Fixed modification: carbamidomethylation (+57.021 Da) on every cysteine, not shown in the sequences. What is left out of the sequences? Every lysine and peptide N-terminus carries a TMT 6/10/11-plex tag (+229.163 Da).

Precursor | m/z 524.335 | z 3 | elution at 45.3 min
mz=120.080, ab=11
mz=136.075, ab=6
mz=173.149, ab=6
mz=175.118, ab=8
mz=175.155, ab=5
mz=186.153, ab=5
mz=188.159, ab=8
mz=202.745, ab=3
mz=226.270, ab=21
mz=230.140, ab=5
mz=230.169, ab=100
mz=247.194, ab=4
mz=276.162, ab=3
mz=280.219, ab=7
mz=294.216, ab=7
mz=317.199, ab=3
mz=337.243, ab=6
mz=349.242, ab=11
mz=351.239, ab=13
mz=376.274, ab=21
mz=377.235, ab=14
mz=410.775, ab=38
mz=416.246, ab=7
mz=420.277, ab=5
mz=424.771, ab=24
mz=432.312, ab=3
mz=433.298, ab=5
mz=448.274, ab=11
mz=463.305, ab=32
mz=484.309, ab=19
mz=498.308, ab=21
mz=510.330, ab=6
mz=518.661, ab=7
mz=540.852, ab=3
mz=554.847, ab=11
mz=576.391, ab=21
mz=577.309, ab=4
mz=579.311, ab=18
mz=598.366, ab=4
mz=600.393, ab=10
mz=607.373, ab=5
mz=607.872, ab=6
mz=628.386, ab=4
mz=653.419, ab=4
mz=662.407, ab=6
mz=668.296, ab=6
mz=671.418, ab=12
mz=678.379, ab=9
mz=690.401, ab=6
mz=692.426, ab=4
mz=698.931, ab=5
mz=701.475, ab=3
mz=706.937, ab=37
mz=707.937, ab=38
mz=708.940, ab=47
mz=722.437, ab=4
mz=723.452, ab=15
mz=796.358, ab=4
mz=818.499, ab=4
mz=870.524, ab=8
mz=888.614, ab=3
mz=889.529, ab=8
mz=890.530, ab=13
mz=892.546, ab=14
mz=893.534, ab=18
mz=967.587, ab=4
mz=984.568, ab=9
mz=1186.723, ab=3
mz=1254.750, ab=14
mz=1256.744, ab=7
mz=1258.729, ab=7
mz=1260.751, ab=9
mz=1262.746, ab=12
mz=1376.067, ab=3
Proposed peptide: KNFFLSK (0.99)
Modifications: only the fixed ones | Chemical formula: C67[13C]12H126N13[15N]3O16 | Calculated mass: 1569.9851 Da | Bond coverage: 6 of 6 | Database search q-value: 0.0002 | Organism: Homo sapiens | Residues the ladder does not order: none
Ions assigned: immonium F = 120.080; cleaved tag = 230.169; b(1)++ = 294.216; b(2)++ = 351.239; y(1)+ = 376.274; b(3)++ = 424.771; y(2)+ = 463.305; b(4)++ = 498.308; prec-NH3+++ = 518.661; b(5)++ = 554.847; y(3)+ = 576.391; b(6)++ = 598.366; b(2)+ = 701.475; y(4)+ = 723.452; y(5)+ = 870.524; y(6)+ = 984.568

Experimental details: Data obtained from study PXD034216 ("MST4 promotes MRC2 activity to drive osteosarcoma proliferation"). Sample organism: Homo sapiens. Sample details: strain: SaOS-2; material: osteosarcoma cells; tmt mix: MST4 overexpression and empty vector control, three replicates each. Enzyme used for proteolysis: trypsin. The measurements used Orbitrap Fusion as the mass spectrometer and HCD for fragmentation.